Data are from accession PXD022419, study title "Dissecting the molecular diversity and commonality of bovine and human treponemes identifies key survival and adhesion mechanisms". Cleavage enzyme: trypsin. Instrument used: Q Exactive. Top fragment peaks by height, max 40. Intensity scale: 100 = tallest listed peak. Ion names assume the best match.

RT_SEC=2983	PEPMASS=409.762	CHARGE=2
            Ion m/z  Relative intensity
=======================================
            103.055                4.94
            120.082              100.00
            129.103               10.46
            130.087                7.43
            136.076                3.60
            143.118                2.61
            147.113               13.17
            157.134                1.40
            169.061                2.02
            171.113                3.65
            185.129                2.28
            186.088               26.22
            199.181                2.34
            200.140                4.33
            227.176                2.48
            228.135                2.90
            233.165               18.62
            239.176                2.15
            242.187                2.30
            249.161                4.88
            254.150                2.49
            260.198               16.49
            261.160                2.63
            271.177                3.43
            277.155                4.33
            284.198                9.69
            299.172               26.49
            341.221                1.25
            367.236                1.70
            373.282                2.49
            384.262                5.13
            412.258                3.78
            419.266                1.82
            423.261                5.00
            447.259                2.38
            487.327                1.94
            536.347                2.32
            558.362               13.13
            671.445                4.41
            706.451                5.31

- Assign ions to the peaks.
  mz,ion
147.113,y1
260.198,y2
373.282,y3
487.327,y4
558.362,y5
671.445,y6
261.160,b2
129.103,y1-H2O
130.087,y1-NH3
242.187,y2-H2O
233.165,a2
157.134,internal LA-CO
185.129,internal LA
186.088,internal AN
199.181,internal IL-CO
200.140,internal NI-CO
227.176,internal IL
228.135,internal NI
299.172,internal LAN
341.221,internal NIL
412.258,internal LANI
120.082,imm. F

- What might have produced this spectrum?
  FLANILK (99%)

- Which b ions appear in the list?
  b2.

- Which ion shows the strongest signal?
  That peak, m/z 120.082, is imm. F: the immonium ion of phenylalanine.

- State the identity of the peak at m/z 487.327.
  The signal at m/z 487.327 is annotated y4: the last 4 residues (NILK), charge 1+.